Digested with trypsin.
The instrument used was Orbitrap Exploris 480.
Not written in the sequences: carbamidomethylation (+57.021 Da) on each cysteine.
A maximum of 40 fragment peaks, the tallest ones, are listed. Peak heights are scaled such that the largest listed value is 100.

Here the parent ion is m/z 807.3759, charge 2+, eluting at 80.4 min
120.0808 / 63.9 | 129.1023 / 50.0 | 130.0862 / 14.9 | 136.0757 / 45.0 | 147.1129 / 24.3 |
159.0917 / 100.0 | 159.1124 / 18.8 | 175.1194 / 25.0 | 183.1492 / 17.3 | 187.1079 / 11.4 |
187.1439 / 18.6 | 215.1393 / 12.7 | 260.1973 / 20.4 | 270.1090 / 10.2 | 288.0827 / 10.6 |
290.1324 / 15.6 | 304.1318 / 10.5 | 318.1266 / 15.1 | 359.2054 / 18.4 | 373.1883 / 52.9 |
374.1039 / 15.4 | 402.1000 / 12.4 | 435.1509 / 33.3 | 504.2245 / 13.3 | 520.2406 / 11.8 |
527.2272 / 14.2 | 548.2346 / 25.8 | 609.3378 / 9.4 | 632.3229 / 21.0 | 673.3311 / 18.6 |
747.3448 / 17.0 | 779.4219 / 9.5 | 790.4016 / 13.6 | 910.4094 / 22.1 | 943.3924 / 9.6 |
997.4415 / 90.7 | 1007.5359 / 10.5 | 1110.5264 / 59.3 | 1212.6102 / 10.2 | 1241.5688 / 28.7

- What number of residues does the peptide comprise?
  13 residues.

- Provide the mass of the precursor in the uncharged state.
  Result 1612.737 Da; calc: (m/z − 1.00728) × 2.

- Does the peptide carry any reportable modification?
  Nope.

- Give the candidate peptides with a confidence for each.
  SVWMISYDCLPSR
Probability: 0.99

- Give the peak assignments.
  175.1194 -> y1 +R, 359.2054 -> y3 +PS, 632.3229 -> y5 +CL, 747.3448 -> y6 +D, 910.4094 -> y7 +Y, 997.4415 -> y8 +S, 1110.5264 -> y9 +I, 1241.5688 -> y10 +M, 187.1079 -> b2 +SV, 373.1883 -> b3 +W, 504.2245 -> b4 +M, 159.1124 -> a2, 290.1324 -> int WM-CO, 318.1266 -> int WM, 136.0757 -> immonium Y, 159.0917 -> immonium W

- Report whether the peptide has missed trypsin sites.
  No missed cleavages.

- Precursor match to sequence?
  Calculated m/z 807.3762 implies an error of -0.3 ppm.

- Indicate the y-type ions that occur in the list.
  y1, y3, y5, y6, y7, y8, y9 and y10.